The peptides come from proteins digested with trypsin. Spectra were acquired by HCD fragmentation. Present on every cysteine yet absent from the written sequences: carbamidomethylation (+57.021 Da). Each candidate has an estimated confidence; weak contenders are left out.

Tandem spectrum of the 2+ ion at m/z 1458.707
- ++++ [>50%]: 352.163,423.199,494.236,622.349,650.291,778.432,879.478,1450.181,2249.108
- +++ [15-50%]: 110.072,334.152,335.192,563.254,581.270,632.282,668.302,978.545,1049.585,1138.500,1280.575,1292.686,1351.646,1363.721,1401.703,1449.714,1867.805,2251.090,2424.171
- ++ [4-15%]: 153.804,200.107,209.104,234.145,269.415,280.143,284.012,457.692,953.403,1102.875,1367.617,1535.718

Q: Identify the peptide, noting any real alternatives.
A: {"DVHAASSPGMGGAAASWAGWAVTGVSSLTSK": "almost certain"}

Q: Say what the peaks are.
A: y2 (234.145), y3 (335.192), y6 (622.349), y8 (778.432), y9 (879.478), y10 (978.545), y11 (1049.585), y13 (1292.686), y14 (1363.721), y24 (2249.108), y29^2+ (1351.646), b3 (352.163), b4 (423.199), b5 (494.236), b6 (581.270), b7 (668.302), b10 (953.403), b13 (1138.500), b15 (1280.575), b16 (1367.617), b20 (1867.805), b3-18 (334.152), b6-18 (563.254), b7-18 (650.291), parent-18^2+ (1449.714), parent-17^2+ (1450.181), int(HA) (209.104), int(HAA) (280.143), imm. H (110.072)